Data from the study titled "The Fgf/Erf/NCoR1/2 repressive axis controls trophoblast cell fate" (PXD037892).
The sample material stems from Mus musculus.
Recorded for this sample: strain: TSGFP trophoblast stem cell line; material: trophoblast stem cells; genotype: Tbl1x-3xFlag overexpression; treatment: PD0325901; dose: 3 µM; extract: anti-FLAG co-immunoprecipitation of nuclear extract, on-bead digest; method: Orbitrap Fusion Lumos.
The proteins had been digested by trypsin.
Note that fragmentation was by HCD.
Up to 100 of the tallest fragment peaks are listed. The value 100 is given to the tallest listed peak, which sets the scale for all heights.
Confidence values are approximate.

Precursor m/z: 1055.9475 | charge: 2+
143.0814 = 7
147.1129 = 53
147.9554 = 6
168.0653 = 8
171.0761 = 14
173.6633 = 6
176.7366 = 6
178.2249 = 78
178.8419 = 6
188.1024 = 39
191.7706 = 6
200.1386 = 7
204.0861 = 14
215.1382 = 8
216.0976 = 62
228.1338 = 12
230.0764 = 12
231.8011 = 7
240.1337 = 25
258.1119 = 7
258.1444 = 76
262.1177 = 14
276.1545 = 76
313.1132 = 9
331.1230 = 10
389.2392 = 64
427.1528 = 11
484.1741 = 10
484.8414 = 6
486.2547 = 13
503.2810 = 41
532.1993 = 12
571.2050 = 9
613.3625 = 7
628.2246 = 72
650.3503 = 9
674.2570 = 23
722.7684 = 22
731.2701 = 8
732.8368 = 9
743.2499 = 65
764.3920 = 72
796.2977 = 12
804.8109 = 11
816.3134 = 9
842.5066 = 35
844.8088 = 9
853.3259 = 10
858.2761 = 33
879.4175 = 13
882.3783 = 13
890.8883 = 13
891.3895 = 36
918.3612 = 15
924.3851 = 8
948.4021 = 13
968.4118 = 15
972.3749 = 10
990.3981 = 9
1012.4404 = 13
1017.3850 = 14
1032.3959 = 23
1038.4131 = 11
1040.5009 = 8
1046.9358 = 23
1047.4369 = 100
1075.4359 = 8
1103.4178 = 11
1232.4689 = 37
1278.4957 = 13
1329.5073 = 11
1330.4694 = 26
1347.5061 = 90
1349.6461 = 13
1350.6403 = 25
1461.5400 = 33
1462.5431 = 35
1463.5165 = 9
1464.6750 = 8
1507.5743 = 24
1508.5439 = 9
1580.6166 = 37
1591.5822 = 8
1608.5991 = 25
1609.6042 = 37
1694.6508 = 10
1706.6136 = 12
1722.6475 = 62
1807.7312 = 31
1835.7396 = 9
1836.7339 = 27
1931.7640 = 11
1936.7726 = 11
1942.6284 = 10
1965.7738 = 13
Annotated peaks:
147.1129	y1+
276.1545	y2+
389.2392	y3+
503.2810	y4+
650.3503	y5+
764.3920	y6+
879.4175	y7+
1349.6461	y11+
1464.6750	y12+
732.8368	y12++
890.8883	y15++
948.4021	y16++
216.0976	b2+
331.1230	b3+
532.1993	b5+
1032.3959	b9+
1232.4689	b11+
1347.5061	b12+
674.2570	b12++
1461.5400	b13+
731.2701	b13++
1608.5991	b14+
804.8109	b14++
1722.6475	b15+
1835.7396	b16+
258.1444	y2-H2O+
486.2547	y4-NH3+
882.3783	y15-NH3++
313.1132	b3-H2O+
427.1528	b4-H2O+
858.2761	b8-H2O+
1330.4694	b12-NH3+
722.7684	b13-NH3++
1591.5822	b14-NH3+
796.2977	b14-NH3++
853.3259	b15-NH3++
188.1024	a2+
1580.6166	a14+
1694.6508	a15+
1046.9358	p-H2O++
1047.4369	p-NH3++
200.1386	internal-NL-CO
228.1338	internal-NL
230.0764	internal-DN
262.1177	internal-NF
1462.5431	b13+ iso1
1609.6042	b14+ iso1
Call: NTDNSDDNRAEDNFNLEK
Reliability: secure
Formula: C83H127N27O38
Share of listed intensity explained: 63%
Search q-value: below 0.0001
Source protein: Protein polybromo-1 (Pbrm1, Q8BSQ9)
Taxon: Mus musculus
Order not shown by the fragments: N1-T2, N4-S5, N8-R9, A10-E11